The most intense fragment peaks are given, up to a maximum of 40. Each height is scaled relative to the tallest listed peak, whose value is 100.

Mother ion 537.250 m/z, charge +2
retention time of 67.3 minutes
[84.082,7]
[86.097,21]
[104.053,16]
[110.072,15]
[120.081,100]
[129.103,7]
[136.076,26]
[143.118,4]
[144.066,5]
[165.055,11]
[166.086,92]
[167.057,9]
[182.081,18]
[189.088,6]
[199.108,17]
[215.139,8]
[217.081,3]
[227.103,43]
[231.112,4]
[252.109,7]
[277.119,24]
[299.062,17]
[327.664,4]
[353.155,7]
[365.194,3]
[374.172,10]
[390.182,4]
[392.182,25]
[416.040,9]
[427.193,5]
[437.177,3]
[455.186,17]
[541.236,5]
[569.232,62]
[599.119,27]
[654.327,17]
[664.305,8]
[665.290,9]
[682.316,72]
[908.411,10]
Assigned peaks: {"166.086": "y1 +F", "392.182": "y3 +PE", "217.081": "b2 +DT", "455.186": "b4 +TH", "569.232": "b5 +N", "682.316": "b6 +L", "908.411": "b8 +PE", "277.119": "y2-H2O", "374.172": "y3-H2O", "437.177": "b4-H2O", "664.305": "b6-H2O", "665.290": "b6-NH3", "189.088": "a2", "427.193": "a4", "541.236": "a5", "199.108": "int PE-CO", "227.103": "int PE", "252.109": "int HN", "353.155": "int THN", "365.194": "int HNL", "86.097": "Imm-L/I", "110.072": "Imm-H", "120.081": "Imm-F"}
Top candidate: DTTHNLPEF
Estimated confidence: 99%
Elemental formula: C47H68N12O17
Monoisotopic mass: 1072.4825 Da
Matched intensity: 75%
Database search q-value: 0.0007
Measured neutral mass: 1072.485 Da

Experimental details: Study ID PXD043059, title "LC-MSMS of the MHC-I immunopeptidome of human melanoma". The sample was taken from Homo sapiens. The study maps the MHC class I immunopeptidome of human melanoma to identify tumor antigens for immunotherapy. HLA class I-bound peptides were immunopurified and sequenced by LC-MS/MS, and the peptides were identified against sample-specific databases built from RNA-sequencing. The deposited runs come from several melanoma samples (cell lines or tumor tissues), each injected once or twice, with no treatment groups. Sample conditions: extract: MHC class I immunoprecipitated peptides. No protease was added before measurement. Instrument used: orbitrap.